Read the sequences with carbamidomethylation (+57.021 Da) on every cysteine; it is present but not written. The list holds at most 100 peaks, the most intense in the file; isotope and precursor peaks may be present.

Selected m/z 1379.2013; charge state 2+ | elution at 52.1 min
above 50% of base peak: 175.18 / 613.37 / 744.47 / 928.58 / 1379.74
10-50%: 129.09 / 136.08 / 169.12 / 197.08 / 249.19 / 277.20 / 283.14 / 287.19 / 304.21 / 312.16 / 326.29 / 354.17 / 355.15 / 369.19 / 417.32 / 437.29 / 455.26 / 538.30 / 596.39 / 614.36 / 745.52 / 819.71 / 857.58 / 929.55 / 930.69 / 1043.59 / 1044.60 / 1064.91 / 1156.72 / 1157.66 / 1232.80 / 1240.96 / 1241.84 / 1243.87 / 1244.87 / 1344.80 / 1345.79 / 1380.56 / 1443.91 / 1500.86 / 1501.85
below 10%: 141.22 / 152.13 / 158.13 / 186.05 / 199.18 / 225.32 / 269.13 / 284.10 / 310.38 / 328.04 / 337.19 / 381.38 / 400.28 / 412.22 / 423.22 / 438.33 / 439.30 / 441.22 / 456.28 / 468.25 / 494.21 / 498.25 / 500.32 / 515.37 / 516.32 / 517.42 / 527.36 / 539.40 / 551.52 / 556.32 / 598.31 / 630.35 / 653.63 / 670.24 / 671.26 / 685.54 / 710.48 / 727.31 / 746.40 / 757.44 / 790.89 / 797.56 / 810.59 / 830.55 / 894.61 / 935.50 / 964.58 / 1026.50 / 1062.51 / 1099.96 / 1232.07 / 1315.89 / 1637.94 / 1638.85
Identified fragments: 175.18 y1 +R, 304.21 y2 +E, 417.32 y3 +L, 516.32 y4 +V, 613.37 y5 +P, 744.47 y6 +M, 857.58 y7 +I, 928.58 y8 +A, 1043.59 y9 +D, 1156.72 y10 +I, 1243.87 y11 +S, 1344.80 y12 +T, 1443.91 y13 +V, 1500.86 y14 +G, 1637.94 y15 +H, 819.71 y15 2+, 277.20 b2 +LY, 630.35 b6, 158.13 y1-NH3, 287.19 y2-NH3, 400.28 y3-NH3, 498.25 y4-H2O, 596.39 y5-NH3, 1026.50 y9-NH3, 810.59 y15-H2O 2+, 249.19 a2, 136.08 imm Y, 614.36 y5 isotope, 745.52 y6 isotope, 929.55 y8 isotope, 1044.60 y9 isotope, 1244.87 y11 isotope, 1345.79 y12 isotope, 1501.85 y14 isotope, 1638.85 y15 isotope
First choice: LYPANATTNSSHGVTSIDAIMPVLER (0.99)
Elemental formula: C119H193N33O40S; Calculated mass: 2756.3803 Da; Mass error: +2.8 ppm; Explained intensity: 50%; Backbone bonds with an ion: 17 of 25; Protein: Dihydroorotase (pyrC, P05020); Protein positions: 104-129; Organism: Escherichia coli; Observed mass: 2756.388 Da

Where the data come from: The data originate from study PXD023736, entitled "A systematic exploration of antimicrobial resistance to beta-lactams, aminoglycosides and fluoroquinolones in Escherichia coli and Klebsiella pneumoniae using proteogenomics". Organism(s): Escherichia coli. Experimental condition: material: cell pellet; medium: Mueller-Hinton II broth; time: overnight culture. The digesting enzyme was trypsin. The peptide ions were fragmented by HCD; the mass spectrometer was Orbitrap Fusion Lumos. Expect fragment mass errors of up to 0.5 m/z.